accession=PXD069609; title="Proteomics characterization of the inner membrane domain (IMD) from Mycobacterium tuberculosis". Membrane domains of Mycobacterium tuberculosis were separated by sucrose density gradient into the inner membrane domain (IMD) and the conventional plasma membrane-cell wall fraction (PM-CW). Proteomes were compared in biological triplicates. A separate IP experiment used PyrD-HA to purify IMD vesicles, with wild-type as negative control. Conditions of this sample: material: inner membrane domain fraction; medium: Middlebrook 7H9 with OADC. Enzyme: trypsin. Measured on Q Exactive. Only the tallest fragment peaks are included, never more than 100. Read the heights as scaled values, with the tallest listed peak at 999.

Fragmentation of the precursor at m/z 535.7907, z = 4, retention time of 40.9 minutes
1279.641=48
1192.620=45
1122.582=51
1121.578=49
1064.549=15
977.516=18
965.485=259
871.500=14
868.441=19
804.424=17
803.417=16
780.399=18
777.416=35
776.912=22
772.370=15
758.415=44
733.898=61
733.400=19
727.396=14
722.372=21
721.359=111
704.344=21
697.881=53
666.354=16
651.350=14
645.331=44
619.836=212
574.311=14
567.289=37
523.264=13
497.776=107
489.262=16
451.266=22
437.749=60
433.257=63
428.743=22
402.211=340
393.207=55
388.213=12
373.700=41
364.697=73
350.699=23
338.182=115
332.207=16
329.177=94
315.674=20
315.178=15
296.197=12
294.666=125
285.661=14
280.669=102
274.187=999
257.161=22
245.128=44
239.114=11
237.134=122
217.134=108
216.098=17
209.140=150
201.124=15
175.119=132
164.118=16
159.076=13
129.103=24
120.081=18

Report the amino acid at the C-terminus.
R = arginine.

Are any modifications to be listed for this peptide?
Nope.

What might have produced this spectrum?
HVLTHSAGVPFPTGPRPDVR
Certainty: firm, 99%
Competing matches: none

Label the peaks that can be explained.
y1	175.12
y2	274.19
y9^2+	497.78
y11^2+	619.84
y13^2+	697.88
y14^2+	733.40
y15^2+	776.91
b2	237.13
b4	451.27
b5^2+	294.67
b6^2+	338.18
b7^2+	373.70
b8	803.42
b8^2+	402.21
y2-NH3	257.16
y9-NH3	977.52
b3-H2O	332.21
b4-H2O	433.26
b4-H2O^2+	217.13
b5-H2O^2+	285.66
b6-H2O^2+	329.18
b7-H2O^2+	364.70
b8-H2O^2+	393.21
a2	209.14
internal SA	159.08
internal SAG	216.10
internal TH	239.11
internal PF	245.13
imm F	120.08
y15^2+ 13C	777.42

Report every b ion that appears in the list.
b2, b4, b5, b6, b7 and b8.

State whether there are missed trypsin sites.
There are none.